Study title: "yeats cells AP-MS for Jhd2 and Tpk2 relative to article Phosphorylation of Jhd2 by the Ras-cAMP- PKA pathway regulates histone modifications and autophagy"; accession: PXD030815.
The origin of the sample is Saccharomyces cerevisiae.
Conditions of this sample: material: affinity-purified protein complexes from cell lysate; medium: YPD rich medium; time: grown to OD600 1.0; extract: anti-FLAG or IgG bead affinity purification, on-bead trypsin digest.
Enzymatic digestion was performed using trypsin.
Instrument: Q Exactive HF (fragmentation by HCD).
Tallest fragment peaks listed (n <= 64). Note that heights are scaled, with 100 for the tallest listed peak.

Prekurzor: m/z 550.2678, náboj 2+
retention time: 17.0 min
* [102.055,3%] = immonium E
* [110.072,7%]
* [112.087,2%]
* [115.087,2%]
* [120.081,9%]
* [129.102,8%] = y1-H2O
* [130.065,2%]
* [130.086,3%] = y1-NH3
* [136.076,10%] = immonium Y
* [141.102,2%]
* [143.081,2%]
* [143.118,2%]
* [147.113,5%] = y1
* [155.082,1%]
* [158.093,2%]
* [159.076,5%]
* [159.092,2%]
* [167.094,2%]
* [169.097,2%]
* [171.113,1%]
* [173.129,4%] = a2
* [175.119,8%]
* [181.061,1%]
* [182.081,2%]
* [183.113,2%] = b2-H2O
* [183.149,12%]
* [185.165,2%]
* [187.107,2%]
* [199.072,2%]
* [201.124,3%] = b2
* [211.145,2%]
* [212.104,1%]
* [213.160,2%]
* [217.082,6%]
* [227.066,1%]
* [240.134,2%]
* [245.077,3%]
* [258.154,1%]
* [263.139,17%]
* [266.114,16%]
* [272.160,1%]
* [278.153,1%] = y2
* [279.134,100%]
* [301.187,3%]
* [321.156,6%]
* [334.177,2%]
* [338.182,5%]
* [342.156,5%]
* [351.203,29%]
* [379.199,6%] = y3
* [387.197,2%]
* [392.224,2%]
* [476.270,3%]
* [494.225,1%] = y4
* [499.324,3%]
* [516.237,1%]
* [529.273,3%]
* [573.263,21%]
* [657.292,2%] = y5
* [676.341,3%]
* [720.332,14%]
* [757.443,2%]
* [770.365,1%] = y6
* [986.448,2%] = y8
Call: ISELYDTMK - fairly high, 90%
PTMs: none | Formula: C48H78N10O17S | Theoretical neutral mass: 1098.5267 Da | Precursor error: -5.1 ppm | Intensity explained: 14% | Protein match: Inositol hexakisphosphate and diphosphoinositol-pentakisphosphate kinase (VIP1, Q06685) | Location: 823-831 | Neutral mass: 1098.521 Da | Order not shown by the fragments: none